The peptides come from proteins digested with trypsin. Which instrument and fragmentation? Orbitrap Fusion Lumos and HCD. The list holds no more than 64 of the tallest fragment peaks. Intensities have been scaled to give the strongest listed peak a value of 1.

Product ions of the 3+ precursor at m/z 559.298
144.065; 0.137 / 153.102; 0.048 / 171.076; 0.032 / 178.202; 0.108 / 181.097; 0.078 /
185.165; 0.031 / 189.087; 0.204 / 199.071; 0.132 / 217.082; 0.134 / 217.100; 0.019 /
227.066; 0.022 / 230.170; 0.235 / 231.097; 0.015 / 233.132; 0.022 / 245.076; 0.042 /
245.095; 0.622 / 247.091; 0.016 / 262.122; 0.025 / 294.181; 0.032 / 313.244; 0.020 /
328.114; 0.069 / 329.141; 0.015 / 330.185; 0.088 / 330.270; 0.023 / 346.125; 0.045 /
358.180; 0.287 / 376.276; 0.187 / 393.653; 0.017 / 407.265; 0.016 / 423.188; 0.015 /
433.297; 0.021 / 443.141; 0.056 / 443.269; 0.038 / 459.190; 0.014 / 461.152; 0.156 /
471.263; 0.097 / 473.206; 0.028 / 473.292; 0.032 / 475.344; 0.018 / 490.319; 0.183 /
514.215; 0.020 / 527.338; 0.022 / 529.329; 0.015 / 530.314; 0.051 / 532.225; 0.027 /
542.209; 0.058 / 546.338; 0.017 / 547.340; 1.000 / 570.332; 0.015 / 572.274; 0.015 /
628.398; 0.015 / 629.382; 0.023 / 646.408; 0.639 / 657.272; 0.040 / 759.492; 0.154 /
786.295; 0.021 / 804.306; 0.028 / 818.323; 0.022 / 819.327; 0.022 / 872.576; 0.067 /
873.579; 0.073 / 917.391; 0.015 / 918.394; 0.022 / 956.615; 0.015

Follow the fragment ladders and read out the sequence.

With m/z 559.298 and charge 3+, the precursor has a neutral mass of 1674.872 Da.

The y ions, taken from the C-terminus, build up from water plus a proton (19.018):
y1 376.276: +357.258 = K(+229.16)
y2 490.319: +114.043 = N
y3 547.340: +57.021 = G
y4 646.408: +99.068 = V
y5 759.492: +113.084 = L/I
y6 872.576: +113.084 = L/I
From the end of the y ladder to the whole peptide (MH+): 803.30 = a gap, left open

Take a proton (1.007) as the start and read the b series from the N-terminus:
b2 217.082: +216.075 = a gap, perhaps D + T, or E + S
b3 346.125: +129.043 = E
b4 461.152: +115.027 = D
b6 657.272: +196.120 = a gap, perhaps P + V
b7 804.306: +147.034 = M(+15.99)
b8 917.391: +113.085 = L/I

Result: <gap 216.075>ED<gap 196.120>M[Oxidation]LLVGNK[TMT6plex], incomplete where a mass is shown. Read L as L or I.

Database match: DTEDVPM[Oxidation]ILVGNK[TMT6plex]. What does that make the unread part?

216.075: DT, 216.075 by calculation
196.120: VP, 196.121 by calculation
Total: 1674.870 Da calculated, 1674.872 Da from the precursor.

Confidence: 99%
Fragment assignments:
a2 189.09
b2-18 199.07
b2 217.08
PM[Oxidation]-28 internal 217.10
ED-18 internal 227.07
whole tag 230.17
TE internal 231.10
ED internal 245.08
PM[Oxidation] internal 245.10
b3-18 328.11
b3 346.13
PM[Oxidation]I internal 358.18
y1 376.28
b4-18 443.14
DVPM[Oxidation] internal 459.19
b4 461.15
PM[Oxidation]IL internal 471.26
y2-17 473.29
y2 490.32
y3-18 529.33
y3-17 530.31
b5-18 542.21
y3 547.34
PM[Oxidation]ILV internal 570.33
y4-18 628.40
y4-17 629.38
y4 646.41
b6 657.27
y5 759.49
b7-18 786.30
b7 804.31
y6 872.58
y6 M+1 873.58
b8 917.39